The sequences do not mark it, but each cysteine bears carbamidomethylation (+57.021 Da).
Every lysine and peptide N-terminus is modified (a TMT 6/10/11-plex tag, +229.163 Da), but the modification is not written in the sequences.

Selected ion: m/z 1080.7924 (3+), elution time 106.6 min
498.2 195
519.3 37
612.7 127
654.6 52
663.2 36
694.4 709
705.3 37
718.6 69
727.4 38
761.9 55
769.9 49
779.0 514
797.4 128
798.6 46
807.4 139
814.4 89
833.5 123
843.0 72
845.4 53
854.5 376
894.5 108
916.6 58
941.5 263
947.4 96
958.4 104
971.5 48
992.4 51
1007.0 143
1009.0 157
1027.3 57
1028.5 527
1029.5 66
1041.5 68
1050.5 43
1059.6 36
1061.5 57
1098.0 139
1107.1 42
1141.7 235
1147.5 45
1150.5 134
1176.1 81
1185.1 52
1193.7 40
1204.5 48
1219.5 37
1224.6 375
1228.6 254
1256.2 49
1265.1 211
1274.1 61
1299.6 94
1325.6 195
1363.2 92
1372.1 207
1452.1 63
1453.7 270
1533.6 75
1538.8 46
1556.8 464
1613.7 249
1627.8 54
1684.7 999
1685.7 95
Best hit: CEWQNNYTQCAPCASLSSCPVCYR
Estimated probability: 99%
Modified residues: only the fixed ones
Elemental formula: C131[13C]4H203N38[15N]O44S5
Calculated mass: 3239.3554 Da
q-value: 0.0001
From protein: Histone-lysine N-methyltransferase 2C (KMT2C, Q8NEZ4)
Location: 1069-1092
Protein's organism: Homo sapiens
Precursor neutral mass: 3239.355 Da
Residues whose order the peaks leave open: C1-E2, P12-C13, P20-V21
Assignments:
| m/z | ion |
|---|---|
| 498.2 | y(3) +CYR |
| 694.4 | y(5) +PV |
| 854.5 | y(6) +C |
| 941.5 | y(7) +S |
| 1028.5 | y(8) +S |
| 1141.7 | y(9) +L |
| 1228.6 | y(10) +S |
| 1299.6 | y(11) +A |
| 1556.8 | y(13) +PC |
| 779.0 | y(13)^2+ |
| 1627.8 | y(14) +A |
| 814.4 | y(14)^2+ |
| 894.5 | y(15)^2+ +C |
| 958.4 | y(16)^2+ +Q |
| 1009.0 | y(17)^2+ +T |
| 1147.5 | y(19)^2+ +NY |
| 1204.5 | y(20)^2+ +N |
| 519.3 | b(2) +CE |
| 705.3 | b(3) +W |
| 833.5 | b(4) +Q |
| 947.4 | b(5) +N |
| 1061.5 | b(6) +N |
| 1224.6 | b(7) +Y |
| 1325.6 | b(8) +T |
| 1453.7 | b(9) +Q |
| 1613.7 | b(10) +C |
| 807.4 | b(10)^2+ |
| 1684.7 | b(11) +A |
| 971.5 | b(13)^2+ +PC |
| 1007.0 | b(14)^2+ +A |
| 1050.5 | b(15)^2+ +S |
| 1107.1 | b(16)^2+ +L |
| 1150.5 | b(17)^2+ +S |
| 1274.1 | b(19)^2+ +SC |
| 1372.1 | b(21)^2+ +PV |
| 1452.1 | b(22)^2+ +C |
| 1533.6 | b(23)^2+ +Y |
| 1538.8 | y(13)-H2O |
| 769.9 | y(13)-H2O^2+ |
| 1041.5 | b(15)-H2O^2+ |
| 1098.0 | b(16)-H2O^2+ |
| 1185.1 | b(18)-H2O^2+ |
| 1265.1 | b(19)-H2O^2+ |
| 1363.2 | b(21)-H2O^2+ |
| 1029.5 | y(8) isotope |
| 1685.7 | b(11) isotope |

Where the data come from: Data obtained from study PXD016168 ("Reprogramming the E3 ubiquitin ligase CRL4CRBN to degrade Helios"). Organism: Homo sapiens. Conditions of this sample: run type: fraction series; strain: Jurkat; material: cells; health: T-cell acute lymphoblastic leukemia cell line; time: 4 hours; tmt channels: vehicle (DMSO) x3, ALV1 1 µM, ALV2 1 µM; fraction: 10. Protein digestion was performed with trypsin. Data were collected with CID fragmentation on Orbitrap Fusion Lumos. Fragment m/z values are accurate only to about 0.5.